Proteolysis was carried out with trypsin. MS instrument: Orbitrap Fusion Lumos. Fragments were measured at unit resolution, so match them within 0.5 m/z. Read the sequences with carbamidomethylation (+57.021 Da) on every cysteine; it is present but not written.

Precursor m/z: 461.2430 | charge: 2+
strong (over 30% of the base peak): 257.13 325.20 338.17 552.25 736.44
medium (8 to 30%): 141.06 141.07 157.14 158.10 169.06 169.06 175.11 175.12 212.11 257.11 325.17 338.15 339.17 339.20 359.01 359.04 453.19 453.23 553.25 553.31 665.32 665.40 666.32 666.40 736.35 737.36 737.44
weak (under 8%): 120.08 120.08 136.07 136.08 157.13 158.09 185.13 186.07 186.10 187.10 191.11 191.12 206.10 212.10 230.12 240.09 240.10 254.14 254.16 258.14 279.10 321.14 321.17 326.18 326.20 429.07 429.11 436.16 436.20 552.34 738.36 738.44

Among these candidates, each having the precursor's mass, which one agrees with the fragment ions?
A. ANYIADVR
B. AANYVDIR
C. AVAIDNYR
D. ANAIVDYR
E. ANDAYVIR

Best fit: D
Series b and y, matched ions: 3 for A, 3 for B, 2 for C, 8 for D and 3 for E.

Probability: 0.99
Fragment matches:
mz,ion
175.12,y1
338.17,y2
453.23,y3
552.25,y4
665.40,y5
736.44,y6
186.10,b2
257.13,b3
157.14,y1-H2O
321.17,y2-NH3
436.20,y3-NH3
169.06,b2-NH3
240.10,b3-NH3
158.10,a2 or y1-NH3
136.08,Y immonium
666.32,y5 13C
737.36,y6 13C